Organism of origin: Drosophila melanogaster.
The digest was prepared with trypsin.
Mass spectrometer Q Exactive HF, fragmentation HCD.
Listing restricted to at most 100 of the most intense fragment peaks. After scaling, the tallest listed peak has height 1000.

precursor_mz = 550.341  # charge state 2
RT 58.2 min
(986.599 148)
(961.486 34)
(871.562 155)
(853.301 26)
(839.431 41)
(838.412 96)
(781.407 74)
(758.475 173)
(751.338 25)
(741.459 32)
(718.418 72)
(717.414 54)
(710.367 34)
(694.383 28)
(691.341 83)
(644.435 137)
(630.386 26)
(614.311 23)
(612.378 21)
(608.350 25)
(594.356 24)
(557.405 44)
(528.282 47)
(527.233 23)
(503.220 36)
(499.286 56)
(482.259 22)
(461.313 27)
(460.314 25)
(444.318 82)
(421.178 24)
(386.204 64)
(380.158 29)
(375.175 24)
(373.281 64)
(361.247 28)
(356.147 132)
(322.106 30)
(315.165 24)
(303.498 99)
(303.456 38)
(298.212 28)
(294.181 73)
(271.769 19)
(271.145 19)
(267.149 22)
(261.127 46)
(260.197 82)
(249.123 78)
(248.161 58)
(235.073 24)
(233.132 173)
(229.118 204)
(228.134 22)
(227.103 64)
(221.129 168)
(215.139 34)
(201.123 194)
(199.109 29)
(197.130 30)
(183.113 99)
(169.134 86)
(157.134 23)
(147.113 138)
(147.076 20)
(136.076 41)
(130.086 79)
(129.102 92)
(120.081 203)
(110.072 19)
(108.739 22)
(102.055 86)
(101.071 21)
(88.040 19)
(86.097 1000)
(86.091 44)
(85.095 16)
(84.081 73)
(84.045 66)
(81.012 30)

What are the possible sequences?
LDLNSIAILK
Est. probability: 0.99

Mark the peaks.
84.081: immonium K-NH3, 86.097: immonium L/I, 88.040: immonium D, 129.102: y1-H2O, 130.086: y1-NH3, 147.113: y1, 201.123: a2, 228.134: LN internal, 229.118: b2, 260.197: y2, 298.212: IAI internal, 315.165: LNS internal, 373.281: y3, 386.204: NSIA internal, 444.318: y4, 557.405: y5, 644.435: y6, 710.367: b7-NH3, 758.475: y7, 871.562: y8